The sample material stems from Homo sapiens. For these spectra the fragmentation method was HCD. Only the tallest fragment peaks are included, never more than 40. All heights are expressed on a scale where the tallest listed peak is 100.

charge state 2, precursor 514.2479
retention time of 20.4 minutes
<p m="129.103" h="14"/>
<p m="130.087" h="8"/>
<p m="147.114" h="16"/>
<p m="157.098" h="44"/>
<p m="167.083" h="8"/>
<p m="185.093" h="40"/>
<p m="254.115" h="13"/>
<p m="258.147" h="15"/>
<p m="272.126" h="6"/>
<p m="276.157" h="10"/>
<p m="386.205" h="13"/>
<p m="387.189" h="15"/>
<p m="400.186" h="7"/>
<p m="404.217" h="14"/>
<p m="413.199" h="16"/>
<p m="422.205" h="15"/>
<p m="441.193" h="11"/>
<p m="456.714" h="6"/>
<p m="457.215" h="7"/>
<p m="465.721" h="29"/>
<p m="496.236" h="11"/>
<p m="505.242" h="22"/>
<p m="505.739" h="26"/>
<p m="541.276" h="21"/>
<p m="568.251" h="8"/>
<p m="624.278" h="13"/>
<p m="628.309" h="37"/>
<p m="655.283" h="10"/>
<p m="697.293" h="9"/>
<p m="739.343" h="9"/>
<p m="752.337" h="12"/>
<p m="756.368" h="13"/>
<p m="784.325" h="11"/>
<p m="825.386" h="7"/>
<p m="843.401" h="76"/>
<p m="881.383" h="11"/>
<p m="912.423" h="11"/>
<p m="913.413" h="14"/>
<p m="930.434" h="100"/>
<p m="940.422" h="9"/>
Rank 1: PSSQSHQEK [secure]
Mods: none; Elemental formula: C41H66N14O17; Precursor mass error: +8.0 ppm; Bonds covered: 8 of 8; Source protein: BRCA1-A complex subunit RAP80 (UIMC1, Q96RL1); Protein positions: 138-146; Species: Homo sapiens; Neutral mass: 1026.481 Da
Assigned peaks:
- 147.114: y1 +K
- 276.157: y2 +E
- 404.217: y3 +Q
- 541.276: y4 +H
- 628.309: y5 +S
- 756.368: y6 +Q
- 843.401: y7 +S
- 422.205: y7^2+
- 930.434: y8 +S
- 465.721: y8^2+
- 185.093: b2 +PS
- 272.126: b3 +S
- 400.186: b4 +Q
- 624.278: b6 +SH
- 752.337: b7 +Q
- 881.383: b8 +E
- 441.193: b8^2+
- 129.103: y1-H2O
- 130.087: y1-NH3
- 258.147: y2-H2O
- 386.205: y3-H2O
- 387.189: y3-NH3
- 739.343: y6-NH3
- 825.386: y7-H2O
- 413.199: y7-H2O^2+
- 912.423: y8-H2O
- 913.413: y8-NH3
- 456.714: y8-H2O^2+
- 167.083: b2-H2O
- 254.115: b3-H2O
- 157.098: a2
- 505.242: precursor-H2O^2+
- 505.739: precursor-NH3^2+
- 457.215: y8-H2O^2+ 13C